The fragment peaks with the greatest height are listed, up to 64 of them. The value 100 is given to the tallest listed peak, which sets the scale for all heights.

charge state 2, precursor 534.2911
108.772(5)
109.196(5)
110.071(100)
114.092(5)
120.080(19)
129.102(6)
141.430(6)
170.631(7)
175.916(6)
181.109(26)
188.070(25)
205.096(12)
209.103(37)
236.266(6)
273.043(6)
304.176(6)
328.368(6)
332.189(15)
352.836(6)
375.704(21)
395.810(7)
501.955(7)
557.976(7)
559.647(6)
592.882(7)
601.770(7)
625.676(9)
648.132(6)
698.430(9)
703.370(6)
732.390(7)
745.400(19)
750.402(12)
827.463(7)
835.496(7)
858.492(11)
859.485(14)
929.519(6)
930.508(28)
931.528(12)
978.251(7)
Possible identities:
#1 HAGRIQSIW - very high, 99%
Precursor error: +0.4 ppm; Matched intensity: 52%; Precursor neutral mass: 1066.568 Da; Order not fixed by the main ion series: G3-Q6
Peak assignments:
205.096 y_1
859.485 y_7
930.508 y_8
209.103 b_2
332.189 b_6 2+
750.402 b_7
375.704 b_7 2+
732.390 b_7-H2O
181.109 a_2
110.071 Imm-H

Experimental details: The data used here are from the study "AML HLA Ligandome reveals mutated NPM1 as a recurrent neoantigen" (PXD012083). Sample from Homo sapiens. Conditions of this sample: material: peripheral blood mononuclear cells; clinical group: acute myeloid leukemia; extract: HLA-bound peptides (immunoprecipitation). The experiment did not involve protease digestion of the sample. The peptide ions were fragmented by HCD.